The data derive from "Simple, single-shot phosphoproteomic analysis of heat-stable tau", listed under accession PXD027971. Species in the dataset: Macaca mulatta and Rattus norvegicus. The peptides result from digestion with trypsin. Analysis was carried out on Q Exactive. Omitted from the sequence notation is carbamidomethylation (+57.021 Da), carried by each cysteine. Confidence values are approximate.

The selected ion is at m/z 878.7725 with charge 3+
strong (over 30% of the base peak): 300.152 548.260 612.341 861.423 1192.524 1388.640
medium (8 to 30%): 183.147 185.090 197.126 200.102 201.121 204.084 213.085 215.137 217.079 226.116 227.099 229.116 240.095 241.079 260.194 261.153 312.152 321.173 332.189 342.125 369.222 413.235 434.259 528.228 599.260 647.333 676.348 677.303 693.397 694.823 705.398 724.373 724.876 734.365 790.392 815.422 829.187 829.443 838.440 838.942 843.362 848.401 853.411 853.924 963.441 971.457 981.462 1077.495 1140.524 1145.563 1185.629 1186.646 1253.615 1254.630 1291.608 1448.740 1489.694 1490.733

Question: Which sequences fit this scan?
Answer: AVEIYASVAQLTPVDSEALESEANK - 90%

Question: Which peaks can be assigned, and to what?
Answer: 197.126 (int PV); 200.102 (int AQ); 201.121 (int VE-CO); 215.137 (int LT); 217.079 (int SE); 229.116 (int VE); 261.153 (y_2); 300.152 (b_3); 312.152 (int PVD); 332.189 (y_3); 413.235 (b_4); 528.228 (int PVDSE); 548.260 (y_5); 599.260 (int PVDSEA); 647.333 (b_6); 677.303 (y_6); 694.823 (y_13++); 734.365 (b_7); 790.392 (y_7); 815.422 (b_8-H2O); 861.423 (y_8); 1077.495 (y_10); 1192.524 (y_11); 1388.640 (y_13); 1489.694 (y_14)

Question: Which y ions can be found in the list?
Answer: y2, y3, y5, y6, y7, y8, y10, y11, y13 and y14.